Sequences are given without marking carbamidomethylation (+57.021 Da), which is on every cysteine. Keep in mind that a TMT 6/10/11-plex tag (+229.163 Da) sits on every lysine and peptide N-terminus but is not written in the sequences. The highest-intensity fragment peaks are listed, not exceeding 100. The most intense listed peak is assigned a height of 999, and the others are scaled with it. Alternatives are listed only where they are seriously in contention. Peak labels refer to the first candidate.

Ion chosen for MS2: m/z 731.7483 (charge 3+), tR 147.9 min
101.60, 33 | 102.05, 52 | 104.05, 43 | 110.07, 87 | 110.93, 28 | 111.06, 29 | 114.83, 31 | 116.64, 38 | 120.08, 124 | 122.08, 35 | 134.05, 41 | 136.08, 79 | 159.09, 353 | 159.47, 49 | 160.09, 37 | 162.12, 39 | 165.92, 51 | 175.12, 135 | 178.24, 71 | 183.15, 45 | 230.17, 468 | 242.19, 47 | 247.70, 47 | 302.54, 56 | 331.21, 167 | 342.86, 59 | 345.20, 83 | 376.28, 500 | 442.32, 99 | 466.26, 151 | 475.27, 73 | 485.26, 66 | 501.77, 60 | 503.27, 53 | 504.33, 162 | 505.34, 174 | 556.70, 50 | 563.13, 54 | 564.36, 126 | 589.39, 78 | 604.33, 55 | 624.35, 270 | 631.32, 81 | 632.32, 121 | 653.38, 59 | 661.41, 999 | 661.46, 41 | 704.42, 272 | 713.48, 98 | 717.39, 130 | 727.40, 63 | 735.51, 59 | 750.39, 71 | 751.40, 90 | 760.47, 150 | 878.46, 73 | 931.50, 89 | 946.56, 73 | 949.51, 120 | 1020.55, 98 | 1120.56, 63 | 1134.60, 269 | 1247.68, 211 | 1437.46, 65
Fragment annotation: y1+ +K (376.28) | y3+ +ST (564.36) | y4+ +P (661.41) | y4++ (331.21) | y5+ +V (760.47) | y6+ +W (946.56) | b2+ +VI (442.32) | b3+ +F (589.39) | b4+ +D (704.42) | b7+ +TGS (949.51) | b8+ +A (1020.55) | b9+ +N (1134.60) | b10+ +L (1247.68) | b7-H2O+ (931.50) | Imm-F (120.08) | Imm-W (159.09) | cleaved tag (230.17)
First choice: VIFDTGSANLWVPSTK
Match probability: 99%
Molecular formula: C96[13C]8H163N21[15N]2O28; Calculated mass: 2192.2247 Da; Precursor mass error: -0.7 ppm; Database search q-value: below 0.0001; Protein: renin (REN, A0ABI7Z074); Position in protein: 101-116; Organism: Felis catus; Order not fixed by the main ion series: V1-I2, T5-S7, S14-T15

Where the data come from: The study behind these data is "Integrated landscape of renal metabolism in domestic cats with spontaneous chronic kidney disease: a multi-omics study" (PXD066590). organism=Felis catus. The sample: material: kidney cortex. Digested with trypsin. The mass spectrometer was Orbitrap Fusion Lumos.